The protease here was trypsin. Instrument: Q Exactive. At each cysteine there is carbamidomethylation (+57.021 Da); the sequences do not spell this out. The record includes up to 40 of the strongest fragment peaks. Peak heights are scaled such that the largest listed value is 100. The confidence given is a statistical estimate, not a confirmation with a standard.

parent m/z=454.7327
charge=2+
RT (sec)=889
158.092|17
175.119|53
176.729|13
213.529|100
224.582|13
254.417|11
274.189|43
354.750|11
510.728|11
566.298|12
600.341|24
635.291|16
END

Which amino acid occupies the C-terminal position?
Arginine [R].

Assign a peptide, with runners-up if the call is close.
EGRYEVR [high]

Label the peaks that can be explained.
m/z 175.119: y1
m/z 274.189: y2
m/z 566.298: y4
m/z 635.291: b5
m/z 158.092: y1-NH3

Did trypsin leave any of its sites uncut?
1 left uncut: after R3.

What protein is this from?
Alpha-crystallin (hspX, P9WMK1), residues 48 to 54.

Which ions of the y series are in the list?
y1, y2 and y4.

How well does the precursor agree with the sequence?
Computed m/z 454.7329, giving -0.4 ppm error.